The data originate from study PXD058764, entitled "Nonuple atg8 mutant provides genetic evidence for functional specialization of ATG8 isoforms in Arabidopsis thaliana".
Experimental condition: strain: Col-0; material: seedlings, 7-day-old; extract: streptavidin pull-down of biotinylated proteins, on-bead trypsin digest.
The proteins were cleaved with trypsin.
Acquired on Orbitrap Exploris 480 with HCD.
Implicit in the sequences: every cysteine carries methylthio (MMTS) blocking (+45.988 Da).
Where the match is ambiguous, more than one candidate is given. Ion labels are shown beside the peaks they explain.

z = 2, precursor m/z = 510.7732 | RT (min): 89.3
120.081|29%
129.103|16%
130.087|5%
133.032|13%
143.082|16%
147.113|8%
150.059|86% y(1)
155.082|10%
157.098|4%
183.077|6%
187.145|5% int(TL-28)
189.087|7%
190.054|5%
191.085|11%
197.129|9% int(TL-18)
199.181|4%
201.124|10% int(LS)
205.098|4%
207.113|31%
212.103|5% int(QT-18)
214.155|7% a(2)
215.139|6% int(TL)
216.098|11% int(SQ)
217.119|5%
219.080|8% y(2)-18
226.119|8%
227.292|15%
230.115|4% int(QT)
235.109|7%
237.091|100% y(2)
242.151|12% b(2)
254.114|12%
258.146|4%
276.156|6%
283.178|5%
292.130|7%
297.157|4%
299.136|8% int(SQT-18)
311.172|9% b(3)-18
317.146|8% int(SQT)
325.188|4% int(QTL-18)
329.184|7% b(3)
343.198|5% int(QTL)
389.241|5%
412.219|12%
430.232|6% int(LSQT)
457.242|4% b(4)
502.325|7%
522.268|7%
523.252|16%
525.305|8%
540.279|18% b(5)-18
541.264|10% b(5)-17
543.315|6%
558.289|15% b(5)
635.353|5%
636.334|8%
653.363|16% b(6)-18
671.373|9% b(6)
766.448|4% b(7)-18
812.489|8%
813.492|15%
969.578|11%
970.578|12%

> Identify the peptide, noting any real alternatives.
QLSQTLISM (99%)

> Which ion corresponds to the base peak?
mz=237.091; ion=y(2); description=the last 2 residues (SM), charge 1+

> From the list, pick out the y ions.
y1 and y2.